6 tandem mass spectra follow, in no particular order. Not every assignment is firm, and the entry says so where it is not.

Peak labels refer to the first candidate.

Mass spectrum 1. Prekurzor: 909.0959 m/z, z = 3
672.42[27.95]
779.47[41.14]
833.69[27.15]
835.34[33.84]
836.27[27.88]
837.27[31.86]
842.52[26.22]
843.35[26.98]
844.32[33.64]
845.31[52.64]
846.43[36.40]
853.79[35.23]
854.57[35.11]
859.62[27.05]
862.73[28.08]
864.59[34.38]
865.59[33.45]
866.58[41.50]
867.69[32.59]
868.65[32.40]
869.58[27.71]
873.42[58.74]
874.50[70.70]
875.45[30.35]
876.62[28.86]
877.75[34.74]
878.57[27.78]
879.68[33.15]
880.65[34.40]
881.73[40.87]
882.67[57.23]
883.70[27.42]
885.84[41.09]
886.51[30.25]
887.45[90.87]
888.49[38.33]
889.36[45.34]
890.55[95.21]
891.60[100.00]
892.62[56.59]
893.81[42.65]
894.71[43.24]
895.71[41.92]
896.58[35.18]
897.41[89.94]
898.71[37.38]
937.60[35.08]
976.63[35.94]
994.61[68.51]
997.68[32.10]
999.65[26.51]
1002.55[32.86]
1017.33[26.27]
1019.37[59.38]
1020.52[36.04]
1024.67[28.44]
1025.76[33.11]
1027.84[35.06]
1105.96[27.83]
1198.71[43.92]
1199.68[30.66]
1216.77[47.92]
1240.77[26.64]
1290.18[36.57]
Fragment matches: 779.47 -> y7+, 880.65 -> y8+, 937.60 -> y9+, 994.61 -> y10+, 1198.71 -> y12+, 1027.84 -> y19++, 672.42 -> b6+, 835.34 -> b7+, 866.58 -> b15++, 1216.77 -> b23++, 1290.18 -> b24++, 1240.77 -> y23-H2O++, 1199.68 -> y12+ M+1
Peptide: QVSDLEYALC(cam)NSFGFGGTN(deam)GSLIFK
P(correct): 85%
Other possibilities: none

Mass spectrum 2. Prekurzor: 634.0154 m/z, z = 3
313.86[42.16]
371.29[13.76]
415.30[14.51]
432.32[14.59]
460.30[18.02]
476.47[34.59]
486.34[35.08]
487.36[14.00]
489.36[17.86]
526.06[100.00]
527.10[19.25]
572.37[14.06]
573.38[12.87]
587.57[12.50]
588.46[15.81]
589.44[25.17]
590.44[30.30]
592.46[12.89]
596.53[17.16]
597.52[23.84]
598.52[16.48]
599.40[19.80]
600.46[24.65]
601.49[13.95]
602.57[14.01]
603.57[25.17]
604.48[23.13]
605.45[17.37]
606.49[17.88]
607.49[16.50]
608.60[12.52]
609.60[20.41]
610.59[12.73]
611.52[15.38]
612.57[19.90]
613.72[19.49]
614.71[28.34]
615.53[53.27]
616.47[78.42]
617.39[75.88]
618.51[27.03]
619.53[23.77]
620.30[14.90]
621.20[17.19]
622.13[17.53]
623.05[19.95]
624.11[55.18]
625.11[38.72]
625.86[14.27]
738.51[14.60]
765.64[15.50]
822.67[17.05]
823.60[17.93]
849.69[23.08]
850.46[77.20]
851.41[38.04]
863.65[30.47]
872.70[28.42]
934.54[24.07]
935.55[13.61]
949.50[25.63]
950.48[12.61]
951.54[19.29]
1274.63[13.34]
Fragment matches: 371.29 -> y3+, 313.86 -> y5++, 951.54 -> y8+, 476.47 -> y8++, 526.06 -> y9++, 590.44 -> y10++, 872.70 -> y16++, 850.46 -> b8+, 949.50 -> b9+, 1274.63 -> b12+, 765.64 -> b14++, 863.65 -> b16++, 738.51 -> y6-NH3+, 851.41 -> b8+ M+1, 950.48 -> b9+ M+1
Peptide: RVGGSTYQ(deam)VPVEVRPVR
P(correct): 90%
Other possibilities: none

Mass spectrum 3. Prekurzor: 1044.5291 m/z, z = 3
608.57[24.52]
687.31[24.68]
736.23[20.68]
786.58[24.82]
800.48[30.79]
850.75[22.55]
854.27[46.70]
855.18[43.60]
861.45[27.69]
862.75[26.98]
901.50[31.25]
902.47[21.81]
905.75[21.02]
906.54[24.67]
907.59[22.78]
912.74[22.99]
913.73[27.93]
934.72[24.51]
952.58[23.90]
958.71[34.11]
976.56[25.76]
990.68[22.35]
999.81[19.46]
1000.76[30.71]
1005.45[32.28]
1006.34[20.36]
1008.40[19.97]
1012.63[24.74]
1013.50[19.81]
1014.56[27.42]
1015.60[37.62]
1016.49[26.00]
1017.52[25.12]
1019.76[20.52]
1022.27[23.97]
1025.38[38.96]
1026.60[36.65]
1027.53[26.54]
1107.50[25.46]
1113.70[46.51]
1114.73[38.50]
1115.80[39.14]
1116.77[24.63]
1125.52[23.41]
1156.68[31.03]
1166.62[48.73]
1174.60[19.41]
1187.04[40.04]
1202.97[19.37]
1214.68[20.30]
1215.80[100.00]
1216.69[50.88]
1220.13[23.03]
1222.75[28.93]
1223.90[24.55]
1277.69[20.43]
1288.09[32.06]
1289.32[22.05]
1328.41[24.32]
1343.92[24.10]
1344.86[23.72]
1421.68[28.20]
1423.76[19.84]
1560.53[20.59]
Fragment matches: 934.72 -> y8+, 1005.45 -> y9+, 1215.80 -> y11+, 608.57 -> y11++, 850.75 -> y15++, 1115.80 -> y19++, 1222.75 -> y21++, 687.31 -> b6+, 800.48 -> b7+, 901.50 -> b8+, 958.71 -> b16++, 1156.68 -> b20++, 1277.69 -> b22++, 1343.92 -> y12+ or y23++, 902.47 -> b8+ M+1, 1006.34 -> y9+ M+1, 1216.69 -> y11+ M+1
Peptide: TDVELELTC(cam)EQLEVQQPIADELLGLFK as its M+1 isotope
P(correct): 80%
Other possibilities: none

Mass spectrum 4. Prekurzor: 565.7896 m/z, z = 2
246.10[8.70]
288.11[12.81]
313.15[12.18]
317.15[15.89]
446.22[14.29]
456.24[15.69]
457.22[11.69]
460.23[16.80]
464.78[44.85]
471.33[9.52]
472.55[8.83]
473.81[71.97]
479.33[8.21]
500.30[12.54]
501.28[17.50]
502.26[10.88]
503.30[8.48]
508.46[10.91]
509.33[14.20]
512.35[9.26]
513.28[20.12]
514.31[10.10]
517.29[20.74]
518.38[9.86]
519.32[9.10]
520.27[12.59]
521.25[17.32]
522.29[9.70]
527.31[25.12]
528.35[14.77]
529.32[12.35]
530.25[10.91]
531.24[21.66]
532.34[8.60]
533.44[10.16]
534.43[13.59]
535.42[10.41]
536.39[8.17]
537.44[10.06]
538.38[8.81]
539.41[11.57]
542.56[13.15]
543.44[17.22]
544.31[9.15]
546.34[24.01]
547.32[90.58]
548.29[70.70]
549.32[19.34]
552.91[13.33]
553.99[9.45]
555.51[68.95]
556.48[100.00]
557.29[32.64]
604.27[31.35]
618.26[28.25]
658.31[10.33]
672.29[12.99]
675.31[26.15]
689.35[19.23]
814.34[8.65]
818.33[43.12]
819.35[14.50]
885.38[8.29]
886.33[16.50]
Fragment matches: 246.10 -> y2+, 317.15 -> y3+, 446.22 -> y4+, 517.29 -> y5+, 604.27 -> y6+, 675.31 -> y7+, 818.33 -> y8+, 473.81 -> y9++, 313.15 -> b3+, 456.24 -> b4+, 527.31 -> b5+, 814.34 -> b8+, 885.38 -> b9+, 658.31 -> y7-NH3+, 509.33 -> y10++ or b5-H2O+, 556.48 -> prec-H2O++, 819.35 -> y8+ M+1
Peptide: LAQE(me)ASAEAAR
P(correct): 80%
Other possibilities: LAQEASAE(me)AAR [10%]

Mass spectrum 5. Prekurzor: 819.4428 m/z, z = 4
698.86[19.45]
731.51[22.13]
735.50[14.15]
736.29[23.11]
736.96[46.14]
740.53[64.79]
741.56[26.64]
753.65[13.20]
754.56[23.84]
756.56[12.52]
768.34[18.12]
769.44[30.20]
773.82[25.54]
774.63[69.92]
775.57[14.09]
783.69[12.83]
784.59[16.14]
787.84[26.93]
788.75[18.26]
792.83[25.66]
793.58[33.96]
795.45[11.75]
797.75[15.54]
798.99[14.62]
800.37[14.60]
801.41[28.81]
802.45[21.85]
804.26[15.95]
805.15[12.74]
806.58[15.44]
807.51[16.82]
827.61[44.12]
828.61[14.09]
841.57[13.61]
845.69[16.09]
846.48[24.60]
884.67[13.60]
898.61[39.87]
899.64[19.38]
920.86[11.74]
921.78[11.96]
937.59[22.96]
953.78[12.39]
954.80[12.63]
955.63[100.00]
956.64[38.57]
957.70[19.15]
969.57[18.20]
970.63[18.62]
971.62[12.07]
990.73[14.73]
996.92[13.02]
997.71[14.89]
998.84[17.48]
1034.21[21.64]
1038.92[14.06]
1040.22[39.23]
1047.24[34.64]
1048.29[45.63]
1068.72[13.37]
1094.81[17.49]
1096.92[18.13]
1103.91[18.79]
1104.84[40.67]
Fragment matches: 740.53 -> y6+, 827.61 -> y7+, 898.61 -> y8+, 955.63 -> y9+, 1068.72 -> y10+, 807.51 -> b8-NH3+, 969.57 -> b18++ or b9-H2O+, 741.56 -> y6+ M+1, 828.61 -> y7+ M+1, 899.64 -> y8+ M+1, 956.64 -> y9+ M+1
Peptide: LIAQN(deam)PVSYNFHVPLADGGVLLGASPELLLR
P(correct): 25%
Other possibilities: LIAQNPVSYN(deam)FHVPLADGGVLLGASPELLLR [25%]; LIAQ(deam)NPVSYNFHVPLADGGVLLGASPELLLR [20%]; LIAQNPVSYNFHVPLADGGVLLGASPELLLR as its M+1 isotope [10%]

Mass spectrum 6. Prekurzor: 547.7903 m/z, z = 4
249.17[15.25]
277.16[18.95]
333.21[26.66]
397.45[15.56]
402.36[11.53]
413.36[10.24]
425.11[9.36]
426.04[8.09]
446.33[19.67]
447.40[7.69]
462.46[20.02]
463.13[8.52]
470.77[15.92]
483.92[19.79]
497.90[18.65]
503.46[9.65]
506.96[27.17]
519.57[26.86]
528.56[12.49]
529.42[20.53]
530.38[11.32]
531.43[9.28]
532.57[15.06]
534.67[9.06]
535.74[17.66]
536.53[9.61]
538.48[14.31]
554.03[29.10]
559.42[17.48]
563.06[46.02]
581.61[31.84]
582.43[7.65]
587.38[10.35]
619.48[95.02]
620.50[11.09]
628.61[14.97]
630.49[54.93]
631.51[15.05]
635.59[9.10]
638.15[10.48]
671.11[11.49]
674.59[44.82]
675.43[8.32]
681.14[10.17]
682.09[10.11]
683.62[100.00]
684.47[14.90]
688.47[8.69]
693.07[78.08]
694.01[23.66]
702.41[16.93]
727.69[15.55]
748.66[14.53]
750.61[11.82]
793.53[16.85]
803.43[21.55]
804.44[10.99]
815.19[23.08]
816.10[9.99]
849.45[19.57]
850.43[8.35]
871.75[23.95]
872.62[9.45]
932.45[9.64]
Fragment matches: 333.21 -> y3+, 446.33 -> y4+, 559.42 -> y5+, 688.47 -> y6+, 803.43 -> y7+, 932.45 -> y8+, 519.57 -> b10++, 563.06 -> b11++, 628.61 -> b12++, 693.07 -> b13++, 750.61 -> b14++, 815.19 -> b15++, 871.75 -> b16++, 581.61 -> b16+++, 619.48 -> b12-H2O++ or b17+++, 447.40 -> y4+ M+1, 804.44 -> y7+ M+1
Peptide: HPVVIHAALVSMEDELLGEK as its M+1 isotope
P(correct): 75%
Other possibilities: HPAVIHVALVSMEDELLGEK as its M+1 isotope [20%]

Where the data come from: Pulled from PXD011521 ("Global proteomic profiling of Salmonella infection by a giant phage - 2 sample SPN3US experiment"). The digestion used trypsin. The peptides were measured on LTQ Orbitrap Velos. MS2 resolution: low (0.5 m/z tolerance).